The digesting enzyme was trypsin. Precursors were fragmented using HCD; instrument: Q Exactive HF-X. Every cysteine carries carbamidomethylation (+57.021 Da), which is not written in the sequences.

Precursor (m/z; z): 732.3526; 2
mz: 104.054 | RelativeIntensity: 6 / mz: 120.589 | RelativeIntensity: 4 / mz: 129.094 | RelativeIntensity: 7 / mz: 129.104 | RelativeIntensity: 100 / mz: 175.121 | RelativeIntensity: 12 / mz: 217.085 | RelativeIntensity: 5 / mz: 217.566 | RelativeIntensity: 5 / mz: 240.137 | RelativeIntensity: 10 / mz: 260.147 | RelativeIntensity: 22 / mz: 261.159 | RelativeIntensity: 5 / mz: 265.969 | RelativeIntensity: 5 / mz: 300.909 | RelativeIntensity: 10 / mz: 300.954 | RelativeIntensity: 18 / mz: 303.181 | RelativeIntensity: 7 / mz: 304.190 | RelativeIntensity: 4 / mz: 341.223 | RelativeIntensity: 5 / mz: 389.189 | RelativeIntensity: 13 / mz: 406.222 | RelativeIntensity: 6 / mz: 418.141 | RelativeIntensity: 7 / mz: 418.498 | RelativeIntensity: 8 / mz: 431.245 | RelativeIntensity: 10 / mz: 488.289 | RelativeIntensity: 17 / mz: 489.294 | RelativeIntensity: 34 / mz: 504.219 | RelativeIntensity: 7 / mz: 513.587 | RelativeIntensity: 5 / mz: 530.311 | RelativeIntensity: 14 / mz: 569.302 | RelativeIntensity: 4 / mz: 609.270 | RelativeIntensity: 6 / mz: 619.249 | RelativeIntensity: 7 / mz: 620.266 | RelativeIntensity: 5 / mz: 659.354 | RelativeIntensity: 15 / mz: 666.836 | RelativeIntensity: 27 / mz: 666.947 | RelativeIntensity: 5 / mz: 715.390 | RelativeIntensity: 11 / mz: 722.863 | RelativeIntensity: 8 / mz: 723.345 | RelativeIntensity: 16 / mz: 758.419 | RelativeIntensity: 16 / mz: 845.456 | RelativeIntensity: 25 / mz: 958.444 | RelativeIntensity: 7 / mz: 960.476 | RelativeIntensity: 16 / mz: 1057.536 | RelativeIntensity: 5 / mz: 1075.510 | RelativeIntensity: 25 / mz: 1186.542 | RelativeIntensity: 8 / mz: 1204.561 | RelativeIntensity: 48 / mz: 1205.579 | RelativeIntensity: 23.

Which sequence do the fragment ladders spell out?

The precursor's neutral mass is 1462.691 Da, given m/z 732.3526 and charge 2+.

y ions read from the C-terminal end; the starting point is water plus a proton (19.018):
y1 175.121: +156.103 = R
y2 303.181: +128.060 = Q
y3 431.245: +128.064 = Q
y4 530.311: +99.066 = V
y5 659.354: +129.043 = E
y6 758.419: +99.065 = V
y7 845.456: +87.037 = S
y8 960.476: +115.020 = D
y9 1075.510: +115.034 = D
y10 1204.561: +129.051 = E
Beyond the last y ion, up to the whole peptide (MH+): 259.14 = possibly K + M

From the N-terminus, the b series, with one proton (1.007) as its origin:
b2 260.147: +259.140 = possibly K + M
b3 389.189: +129.042 = E
b4 504.219: +115.030 = D
b5 619.249: +115.030 = D

What the steps support is [259.140 Da]EDDSVEVQQR; they leave the rest open.

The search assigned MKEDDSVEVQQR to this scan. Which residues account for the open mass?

MK accounts for the 259.140 gap (calc. 259.135).
Calculated mass 1462.672 Da; observed 1462.691 Da.

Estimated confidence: 99%
Identified fragments: imm(M) at 104.054, y1 at 175.121, b2 at 260.147, y2 at 303.181, b3 at 389.189, y3 at 431.245, b4 at 504.219, y4 at 530.311, b5 at 619.249, y5 at 659.354, y11++ at 666.836, precursor-H2O++ at 723.345, y6 at 758.419, y7 at 845.456, y8 at 960.476, y9 at 1075.510, y10-H2O at 1186.542, y10 at 1204.561